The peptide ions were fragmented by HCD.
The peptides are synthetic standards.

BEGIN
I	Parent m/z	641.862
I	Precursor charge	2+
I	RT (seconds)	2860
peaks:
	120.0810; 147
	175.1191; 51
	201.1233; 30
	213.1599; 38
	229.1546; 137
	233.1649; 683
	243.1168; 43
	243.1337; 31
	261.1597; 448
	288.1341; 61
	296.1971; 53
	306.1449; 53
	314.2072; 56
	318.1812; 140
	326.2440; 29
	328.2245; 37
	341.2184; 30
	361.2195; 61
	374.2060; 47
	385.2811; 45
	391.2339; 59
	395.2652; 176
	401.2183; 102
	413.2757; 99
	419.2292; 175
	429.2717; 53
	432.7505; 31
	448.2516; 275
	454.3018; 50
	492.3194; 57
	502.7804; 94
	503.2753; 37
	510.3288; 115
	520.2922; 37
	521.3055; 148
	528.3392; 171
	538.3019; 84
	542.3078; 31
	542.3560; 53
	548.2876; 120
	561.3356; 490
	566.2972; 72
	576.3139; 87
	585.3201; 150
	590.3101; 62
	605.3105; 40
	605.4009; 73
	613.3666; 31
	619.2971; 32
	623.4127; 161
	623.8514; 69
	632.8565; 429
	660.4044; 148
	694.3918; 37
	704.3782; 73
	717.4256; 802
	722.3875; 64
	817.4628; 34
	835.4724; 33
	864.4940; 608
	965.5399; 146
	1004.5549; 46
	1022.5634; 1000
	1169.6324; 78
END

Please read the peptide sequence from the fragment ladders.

Precursor: m/z 641.862; charge: 2+; neutral mass: 1281.709 Da.

Start at 19.018 (water plus a proton) and follow the y series from the C-terminus:
y1 175.1191: +156.1013 = R
y3 361.2195: +186.1004 = a gap that may be S + V (this step gives no order)
y4 448.2516: +87.0321 = S
y5 561.3356: +113.0840 = L/I
y6 660.4044: +99.0688 = V
y7 717.4256: +57.0212 = G
y8 864.4940: +147.0684 = F
y9 965.5399: +101.0459 = T
y10 1022.5634: +57.0235 = G
y11 1169.6324: +147.0690 = F
From the end of the y ladder to the whole peptide (MH+): 113.08 = L/I

Start at 1.007 (a proton) and follow the b series from the N-terminus:
b2 261.1597: +260.1524 = a gap that may be F + L/I (this step gives no order)
b3 318.1812: +57.0215 = G
b4 419.2292: +101.0480 = T
b5 566.2972: +147.0680 = F
b(n) 722.3875: +156.0903 = a gap that may be R, or G + V (this step gives no order)
b(n) 835.4724: +113.0849 = L/I

From these steps alone: LFGTFGVLS{186.1004}R. Each L may be isoleucine.

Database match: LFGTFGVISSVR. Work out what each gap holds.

SV accounts for the 186.1004 gap (calc. 186.100).
The whole peptide comes to 1281.708 Da, against 1281.709 measured.

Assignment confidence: 99%
Peak annotations:
- imm. F, 120.08
- y1, 175.12
- int IS, 201.12
- int VI, 213.16
- a2, 233.16
- b2, 261.16
- int FGT-H2O, 288.13
- int FGT, 306.14
- b3, 318.18
- y3, 361.22
- a4, 391.23
- b4-H2O, 401.22
- b4, 419.23
- y8²⁺, 432.75
- y4, 448.25
- y10-H2O²⁺, 502.78
- y10-NH3²⁺, 503.28
- a5, 538.30
- b5-H2O, 548.29
- y5, 561.34
- b5, 566.30
- y11-H2O²⁺, 576.31
- y11²⁺, 585.32
- b6-H2O, 605.31
- prec-H2O²⁺, 632.86
- y6, 660.40
- a7, 694.39
- b7-H2O, 704.38
- y7, 717.43
- b7, 722.39
- b8-H2O, 817.46
- b8, 835.47
- y8, 864.49
- y9, 965.54
- y10-H2O, 1004.55
- y10, 1022.56
- y11, 1169.63